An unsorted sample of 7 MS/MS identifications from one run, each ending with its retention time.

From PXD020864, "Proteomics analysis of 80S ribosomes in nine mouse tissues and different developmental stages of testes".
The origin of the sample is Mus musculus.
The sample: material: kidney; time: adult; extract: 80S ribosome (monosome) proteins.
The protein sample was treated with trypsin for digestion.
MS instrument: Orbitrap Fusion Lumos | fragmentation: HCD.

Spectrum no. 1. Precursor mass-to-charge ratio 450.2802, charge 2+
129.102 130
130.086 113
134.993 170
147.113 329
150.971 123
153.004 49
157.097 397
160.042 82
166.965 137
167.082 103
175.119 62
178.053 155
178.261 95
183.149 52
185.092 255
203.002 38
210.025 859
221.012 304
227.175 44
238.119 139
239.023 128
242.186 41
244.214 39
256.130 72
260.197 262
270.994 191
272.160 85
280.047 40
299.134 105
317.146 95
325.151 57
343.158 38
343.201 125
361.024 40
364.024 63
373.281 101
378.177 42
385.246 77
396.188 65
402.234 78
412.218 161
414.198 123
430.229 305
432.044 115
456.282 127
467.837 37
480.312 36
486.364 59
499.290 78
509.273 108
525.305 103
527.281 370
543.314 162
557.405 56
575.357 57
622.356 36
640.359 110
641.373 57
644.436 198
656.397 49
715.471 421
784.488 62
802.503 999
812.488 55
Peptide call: GVQELLLK
P(correct): 85%
Runners-up: PSKVDILK (confidence 10%)
Marked peaks for the leading candidate:
129.102 130 a2
130.086 113 y1-NH3
134.993 170 unassigned
147.113 329 y1
150.971 123 unassigned
153.004 49 unassigned
157.097 397 b2
160.042 82 unassigned
166.965 137 unassigned
167.082 103 unassigned
175.119 62 unassigned
178.053 155 unassigned
178.261 95 unassigned
183.149 52 unassigned
185.092 255 unassigned
203.002 38 unassigned
210.025 859 unassigned
221.012 304 unassigned
227.175 44 unassigned
238.119 139 unassigned
239.023 128 unassigned
242.186 41 y2-H2O
244.214 39 unassigned
256.130 72 unassigned
260.197 262 y2
270.994 191 unassigned
272.160 85 unassigned
280.047 40 unassigned
299.134 105 unassigned
317.146 95 unassigned
325.151 57 unassigned
343.158 38 unassigned
343.201 125 unassigned
361.024 40 unassigned
364.024 63 unassigned
373.281 101 y3
378.177 42 unassigned
385.246 77 unassigned
396.188 65 b4-H2O
402.234 78 unassigned
412.218 161 unassigned
414.198 123 b4
430.229 305 unassigned
432.044 115 unassigned
456.282 127 unassigned
467.837 37 unassigned
480.312 36 unassigned
486.364 59 y4
499.290 78 a5
509.273 108 b5-H2O
525.305 103 unassigned
527.281 370 b5
543.314 162 unassigned
557.405 56 unassigned
575.357 57 unassigned
622.356 36 b6-H2O
640.359 110 b6
641.373 57 unassigned
644.436 198 unassigned
656.397 49 unassigned
715.471 421 unassigned
784.488 62 unassigned
802.503 999 unassigned
812.488 55 unassigned
Recorded at 67.4 min

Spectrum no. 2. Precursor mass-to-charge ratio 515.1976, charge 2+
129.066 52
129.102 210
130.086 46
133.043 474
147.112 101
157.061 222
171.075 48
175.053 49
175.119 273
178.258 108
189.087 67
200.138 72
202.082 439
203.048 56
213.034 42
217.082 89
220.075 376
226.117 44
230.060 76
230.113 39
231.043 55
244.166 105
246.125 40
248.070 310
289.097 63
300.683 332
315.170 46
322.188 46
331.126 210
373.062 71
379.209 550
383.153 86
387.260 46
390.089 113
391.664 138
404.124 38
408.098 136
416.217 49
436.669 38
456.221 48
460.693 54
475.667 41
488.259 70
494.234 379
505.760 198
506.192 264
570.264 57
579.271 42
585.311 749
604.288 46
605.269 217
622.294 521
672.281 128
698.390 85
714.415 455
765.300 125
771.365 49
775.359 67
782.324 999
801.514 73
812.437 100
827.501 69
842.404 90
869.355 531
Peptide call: C[+57.0215]SC[+57.0215]QDGFR
P(correct): 99%
Marked peaks:
129.066 52 unassigned
129.102 210 unassigned
130.086 46 unassigned
133.043 474 a1
147.112 101 unassigned
157.061 222 unassigned
171.075 48 unassigned
175.053 49 unassigned
175.119 273 y1
178.258 108 unassigned
189.087 67 unassigned
200.138 72 unassigned
202.082 439 unassigned
203.048 56 unassigned
213.034 42 unassigned
217.082 89 unassigned
220.075 376 a2
226.117 44 unassigned
230.060 76 b2-H2O
230.113 39 unassigned
231.043 55 unassigned
244.166 105 unassigned
246.125 40 unassigned
248.070 310 b2
289.097 63 internal C[+57.0215]Q
300.683 332 unassigned
315.170 46 unassigned
322.188 46 y2
331.126 210 unassigned
373.062 71 unassigned
379.209 550 y3
383.153 86 y6-NH3^2
387.260 46 unassigned
390.089 113 b3-H2O
391.664 138 y6^2
404.124 38 internal C[+57.0215]QD
408.098 136 b3
416.217 49 unassigned
436.669 38 unassigned
456.221 48 unassigned
460.693 54 unassigned
475.667 41 unassigned
488.259 70 unassigned
494.234 379 y4
505.760 198 unassigned
506.192 264 precursor-H2O^2
570.264 57 unassigned
579.271 42 unassigned
585.311 749 unassigned
604.288 46 y5-H2O
605.269 217 y5-NH3
622.294 521 y5
672.281 128 unassigned
698.390 85 unassigned
714.415 455 unassigned
765.300 125 y6-NH3
771.365 49 unassigned
775.359 67 unassigned
782.324 999 y6
801.514 73 unassigned
812.437 100 unassigned
827.501 69 unassigned
842.404 90 unassigned
869.355 531 y7
Likely interfering peptide: DKYEPAAVSEHGDK/3 at m/z 515.91, with y1 147.112, y4 456.221, y7 771.365, b7 775.359, y8 842.404
Recorded at 14.0 min

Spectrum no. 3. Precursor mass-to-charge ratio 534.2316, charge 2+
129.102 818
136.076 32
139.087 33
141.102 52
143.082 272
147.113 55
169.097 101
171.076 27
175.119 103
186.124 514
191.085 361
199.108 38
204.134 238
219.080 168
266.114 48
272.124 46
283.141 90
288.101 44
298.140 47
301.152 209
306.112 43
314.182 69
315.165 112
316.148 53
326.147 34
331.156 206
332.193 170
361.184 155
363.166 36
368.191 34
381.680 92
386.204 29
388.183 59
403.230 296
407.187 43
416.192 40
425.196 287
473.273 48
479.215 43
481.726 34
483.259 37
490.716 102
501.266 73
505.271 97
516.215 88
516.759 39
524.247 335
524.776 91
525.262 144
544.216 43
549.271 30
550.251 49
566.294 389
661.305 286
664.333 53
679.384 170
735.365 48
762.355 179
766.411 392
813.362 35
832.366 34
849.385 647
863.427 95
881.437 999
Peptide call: SMSTHYGER
P(correct): 99%
Marked peaks:
129.102 818 unassigned
136.076 32 Y immonium
139.087 33 unassigned
141.102 52 unassigned
143.082 272 unassigned
147.113 55 unassigned
169.097 101 unassigned
171.076 27 unassigned
175.119 103 y1
186.124 514 unassigned
191.085 361 a2
199.108 38 unassigned
204.134 238 unassigned
219.080 168 b2
266.114 48 unassigned
272.124 46 unassigned
283.141 90 unassigned
288.101 44 b3-H2O
298.140 47 unassigned
301.152 209 unassigned
306.112 43 b3
314.182 69 unassigned
315.165 112 unassigned
316.148 53 unassigned
326.147 34 internal STH
331.156 206 y5^2
332.193 170 unassigned
361.184 155 y3
363.166 36 unassigned
368.191 34 unassigned
381.680 92 y6^2
386.204 29 unassigned
388.183 59 unassigned
403.230 296 unassigned
407.187 43 unassigned
416.192 40 y7-H2O^2
425.196 287 y7^2
473.273 48 unassigned
479.215 43 unassigned
481.726 34 unassigned
483.259 37 unassigned
490.716 102 y8^2
501.266 73 unassigned
505.271 97 unassigned
516.215 88 unassigned
516.759 39 unassigned
524.247 335 y4
524.776 91 unassigned
525.262 144 unassigned
544.216 43 b5
549.271 30 unassigned
550.251 49 unassigned
566.294 389 unassigned
661.305 286 y5
664.333 53 unassigned
679.384 170 unassigned
735.365 48 unassigned
762.355 179 y6
766.411 392 unassigned
813.362 35 unassigned
832.366 34 y7-NH3
849.385 647 y7
863.427 95 unassigned
881.437 999 unassigned
Likely interfering peptide: GKDSLYAQGK/2 at m/z 533.78, with y1 147.113, b2 186.124, y2 204.134, b3 301.152, y3 332.193, b4 388.183, y4 403.230, b5 501.266, y5 566.294, b6 664.333, b7 735.365, y7 766.411, b8 863.427, y8 881.437
Recorded at 9.2 min

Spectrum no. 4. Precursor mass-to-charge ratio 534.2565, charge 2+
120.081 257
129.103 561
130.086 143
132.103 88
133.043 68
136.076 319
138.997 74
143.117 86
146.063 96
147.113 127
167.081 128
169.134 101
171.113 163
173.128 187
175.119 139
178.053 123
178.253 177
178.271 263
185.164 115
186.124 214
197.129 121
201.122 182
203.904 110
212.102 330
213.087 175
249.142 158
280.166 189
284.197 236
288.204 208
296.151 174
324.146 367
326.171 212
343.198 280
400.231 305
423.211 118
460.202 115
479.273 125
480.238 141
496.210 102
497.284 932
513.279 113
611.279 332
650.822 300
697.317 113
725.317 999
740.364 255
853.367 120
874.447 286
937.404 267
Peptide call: HWVGMNPNL
P(correct): 99%
Marked peaks:
120.081 257 unassigned
129.103 561 unassigned
130.086 143 unassigned
132.103 88 y1
133.043 68 unassigned
136.076 319 unassigned
138.997 74 unassigned
143.117 86 unassigned
146.063 96 unassigned
147.113 127 unassigned
167.081 128 unassigned
169.134 101 unassigned
171.113 163 unassigned
173.128 187 unassigned
175.119 139 unassigned
178.053 123 unassigned
178.253 177 unassigned
178.271 263 unassigned
185.164 115 unassigned
186.124 214 unassigned
197.129 121 unassigned
201.122 182 unassigned
203.904 110 unassigned
212.102 330 unassigned
213.087 175 unassigned
249.142 158 unassigned
280.166 189 unassigned
284.197 236 unassigned
288.204 208 unassigned
296.151 174 a2
324.146 367 b2
326.171 212 y3-NH3
343.198 280 y3
400.231 305 unassigned
423.211 118 b3
460.202 115 b8-NH3^2
479.273 125 unassigned
480.238 141 b4
496.210 102 unassigned
497.284 932 unassigned
513.279 113 unassigned
611.279 332 b5
650.822 300 unassigned
697.317 113 unassigned
725.317 999 b6
740.364 255 unassigned
853.367 120 unassigned
874.447 286 unassigned
937.404 267 unassigned
Recorded at 51.0 min

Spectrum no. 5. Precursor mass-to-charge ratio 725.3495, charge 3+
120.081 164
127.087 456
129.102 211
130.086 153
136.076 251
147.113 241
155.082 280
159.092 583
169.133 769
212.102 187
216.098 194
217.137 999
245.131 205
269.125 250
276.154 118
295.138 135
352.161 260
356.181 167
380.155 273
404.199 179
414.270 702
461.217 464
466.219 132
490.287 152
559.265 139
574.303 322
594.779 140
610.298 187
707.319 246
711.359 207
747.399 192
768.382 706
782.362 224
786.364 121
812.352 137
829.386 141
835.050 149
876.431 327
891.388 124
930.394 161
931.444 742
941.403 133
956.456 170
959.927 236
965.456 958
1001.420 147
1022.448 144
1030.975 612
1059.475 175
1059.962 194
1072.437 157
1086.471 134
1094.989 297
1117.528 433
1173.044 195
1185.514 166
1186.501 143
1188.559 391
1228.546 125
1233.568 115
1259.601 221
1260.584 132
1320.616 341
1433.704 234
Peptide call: IMGSQSHLSDEIEEQTLEK
P(correct): 99%
Marked peaks:
120.081 164 unassigned
127.087 456 unassigned
129.102 211 y1-H2O
130.086 153 y1-NH3
136.076 251 unassigned
147.113 241 y1
155.082 280 unassigned
159.092 583 unassigned
169.133 769 unassigned
212.102 187 unassigned
216.098 194 unassigned
217.137 999 a2
245.131 205 b2
269.125 250 unassigned
276.154 118 y2
295.138 135 unassigned
352.161 260 unassigned
356.181 167 unassigned
380.155 273 unassigned
404.199 179 unassigned
414.270 702 unassigned
461.217 464 unassigned
466.219 132 unassigned
490.287 152 y4
559.265 139 unassigned
574.303 322 unassigned
594.779 140 unassigned
610.298 187 unassigned
707.319 246 unassigned
711.359 207 unassigned
747.399 192 y6
768.382 706 unassigned
782.362 224 unassigned
786.364 121 unassigned
812.352 137 unassigned
829.386 141 y14^2
835.050 149 unassigned
876.431 327 y7
891.388 124 unassigned
930.394 161 unassigned
931.444 742 unassigned
941.403 133 unassigned
956.456 170 y17-H2O^2
959.927 236 unassigned
965.456 958 y17^2
1001.420 147 unassigned
1022.448 144 y18-NH3^2
1030.975 612 y18^2
1059.475 175 unassigned
1059.962 194 unassigned
1072.437 157 unassigned
1086.471 134 unassigned
1094.989 297 unassigned
1117.528 433 unassigned
1173.044 195 unassigned
1185.514 166 b11
1186.501 143 unassigned
1188.559 391 unassigned
1228.546 125 unassigned
1233.568 115 y10
1259.601 221 unassigned
1260.584 132 unassigned
1320.616 341 y11
1433.704 234 y12
Likely interfering peptide: GPNGASAGVAAQHSQC[+57.0215]FAAWYGHC[+57.0215]PGLK/4 at m/z 725.58, with b2 155.082, b3 269.125, y4 414.270, y5 574.303, y6 711.359, y7 768.382, y8 931.444, y9 1117.528, y10 1188.559, y11 1259.601
Recorded at 53.7 min

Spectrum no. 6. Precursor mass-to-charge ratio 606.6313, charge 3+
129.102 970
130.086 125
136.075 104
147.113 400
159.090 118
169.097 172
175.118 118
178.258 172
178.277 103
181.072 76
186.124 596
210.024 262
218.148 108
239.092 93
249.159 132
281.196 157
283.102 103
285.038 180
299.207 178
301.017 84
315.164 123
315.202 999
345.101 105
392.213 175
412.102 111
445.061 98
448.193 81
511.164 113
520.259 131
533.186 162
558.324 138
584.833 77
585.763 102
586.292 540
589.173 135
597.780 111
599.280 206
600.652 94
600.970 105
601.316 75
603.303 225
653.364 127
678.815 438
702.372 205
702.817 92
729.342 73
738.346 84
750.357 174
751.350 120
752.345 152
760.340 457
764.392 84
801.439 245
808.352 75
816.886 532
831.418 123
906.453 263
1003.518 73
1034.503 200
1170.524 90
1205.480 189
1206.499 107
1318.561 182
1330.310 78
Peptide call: GKLYWSDHGTDSGVPAK
P(correct): 99%
Marked peaks:
129.102 970 y1-H2O
130.086 125 y1-NH3
136.075 104 Y immonium
147.113 400 y1
159.090 118 W immonium
169.097 172 b2-NH3
175.118 118 unassigned
178.258 172 unassigned
178.277 103 unassigned
181.072 76 unassigned
186.124 596 b2
210.024 262 unassigned
218.148 108 y2
239.092 93 unassigned
249.159 132 unassigned
281.196 157 b3-H2O
283.102 103 unassigned
285.038 180 unassigned
299.207 178 b3
301.017 84 unassigned
315.164 123 unassigned
315.202 999 y3
345.101 105 unassigned
392.213 175 unassigned
412.102 111 unassigned
445.061 98 unassigned
448.193 81 unassigned
511.164 113 unassigned
520.259 131 unassigned
533.186 162 unassigned
558.324 138 y6
584.833 77 unassigned
585.763 102 y12^2
586.292 540 unassigned
589.173 135 unassigned
597.780 111 unassigned
599.280 206 unassigned
600.652 94 unassigned
600.970 105 unassigned
601.316 75 unassigned
603.303 225 unassigned
653.364 127 unassigned
678.815 438 y13^2
702.372 205 unassigned
702.817 92 b13^2
729.342 73 unassigned
738.346 84 unassigned
750.357 174 unassigned
751.350 120 y14-H2O^2
752.345 152 b14^2
760.340 457 y14^2
764.392 84 unassigned
801.439 245 unassigned
808.352 75 unassigned
816.886 532 y15^2
831.418 123 y9
906.453 263 unassigned
1003.518 73 unassigned
1034.503 200 unassigned
1170.524 90 y12
1205.480 189 unassigned
1206.499 107 unassigned
1318.561 182 unassigned
1330.310 78 unassigned
Recorded at 28.8 min

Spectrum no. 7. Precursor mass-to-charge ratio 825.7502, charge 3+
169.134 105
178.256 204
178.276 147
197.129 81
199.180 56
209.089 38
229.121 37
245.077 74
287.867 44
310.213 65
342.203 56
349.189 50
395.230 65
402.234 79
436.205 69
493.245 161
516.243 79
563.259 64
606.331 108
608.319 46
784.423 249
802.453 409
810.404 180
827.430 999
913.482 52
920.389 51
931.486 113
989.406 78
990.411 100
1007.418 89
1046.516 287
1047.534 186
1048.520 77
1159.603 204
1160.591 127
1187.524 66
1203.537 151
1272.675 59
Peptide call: YGGWVDQNSPVLLDEPVLGSMAK
P(correct): 90%
Marked peaks:
169.134 105 internal PV-CO
178.256 204 unassigned
178.276 147 unassigned
197.129 81 internal PV
199.180 56 unassigned
209.089 38 unassigned
229.121 37 unassigned
245.077 74 internal DE
287.867 44 unassigned
310.213 65 internal PVL
342.203 56 internal LLD
349.189 50 y3
395.230 65 unassigned
402.234 79 unassigned
436.205 69 unassigned
493.245 161 y5
516.243 79 unassigned
563.259 64 b5
606.331 108 y6
608.319 46 unassigned
784.423 249 y8-H2O
802.453 409 y8
810.404 180 unassigned
827.430 999 unassigned
913.482 52 y9-H2O
920.389 51 b8
931.486 113 y9
989.406 78 b9-H2O
990.411 100 unassigned
1007.418 89 b9
1046.516 287 y10
1047.534 186 unassigned
1048.520 77 unassigned
1159.603 204 y11
1160.591 127 unassigned
1187.524 66 unassigned
1203.537 151 b11
1272.675 59 y12
Recorded at 82.7 min